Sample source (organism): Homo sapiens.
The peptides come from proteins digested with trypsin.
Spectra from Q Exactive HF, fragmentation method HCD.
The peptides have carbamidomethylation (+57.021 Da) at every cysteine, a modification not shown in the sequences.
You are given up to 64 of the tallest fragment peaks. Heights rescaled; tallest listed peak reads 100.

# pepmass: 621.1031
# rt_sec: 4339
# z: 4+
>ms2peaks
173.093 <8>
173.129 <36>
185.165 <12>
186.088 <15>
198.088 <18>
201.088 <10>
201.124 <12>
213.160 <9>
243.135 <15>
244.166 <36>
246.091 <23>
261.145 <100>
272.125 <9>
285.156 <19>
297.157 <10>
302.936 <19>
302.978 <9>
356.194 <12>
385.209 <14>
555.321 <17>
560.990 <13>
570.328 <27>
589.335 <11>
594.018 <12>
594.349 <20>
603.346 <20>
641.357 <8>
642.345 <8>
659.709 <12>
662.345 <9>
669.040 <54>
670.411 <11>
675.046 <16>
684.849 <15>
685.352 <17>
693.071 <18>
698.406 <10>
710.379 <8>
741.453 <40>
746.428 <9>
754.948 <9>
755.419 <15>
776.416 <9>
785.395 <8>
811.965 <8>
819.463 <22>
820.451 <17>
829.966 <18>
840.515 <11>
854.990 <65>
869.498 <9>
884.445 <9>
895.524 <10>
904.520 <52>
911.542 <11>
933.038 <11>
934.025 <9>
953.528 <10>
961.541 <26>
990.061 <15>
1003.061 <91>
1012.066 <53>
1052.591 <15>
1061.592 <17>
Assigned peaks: 261.145 [y2+ +LE]; 186.088 [b2+ +AN]; 285.156 [b3+ +V]; 356.194 [b4+ +A]; 555.321 [b6+ +KA]; 755.419 [b8+ +EA]; 884.445 [b9+ +E]; 698.406 [b14++]; 754.948 [b15++ +L]; 819.463 [b16++ +E]; 854.990 [b17++ +A]; 570.328 [b17+++]; 904.520 [b18++ +V]; 603.346 [b18+++]; 933.038 [b19++ +G]; 961.541 [b20++ +G]; 641.357 [b20+++]; 1012.066 [b21++ +T]; 675.046 [b21+++]; 1061.592 [b22++ +V]; 243.135 [y2-H2O+]; 746.428 [b15-NH3++]; 895.524 [b18-H2O++]; 1003.061 [b21-H2O++]; 1052.591 [b22-H2O++]; 173.093 [internal AE-CO]; 173.129 [internal TV-CO]; 185.165 [internal VL-CO]; 201.088 [internal AE]; 201.124 [internal TV]; 213.160 [internal VL]; 272.125 [internal AEA]; 385.209 [internal AALE]
Match: ANVAKAEAEKIKAALEAVGGTVVLE (confident, 99%)
PTMs: none
Monoisotopic mass: 2480.3850 Da
Intensity explained: 61%
Cleavages seen: 16 of 24
Source protein: Large ribosomal subunit protein bL12m (MRPL12, P52815)
Protein positions: 174-198
Neutral mass: 2480.383 Da
Stretches of unproven order: A1-N2, K5-A6, E7-A8, K10-A14, L24-E25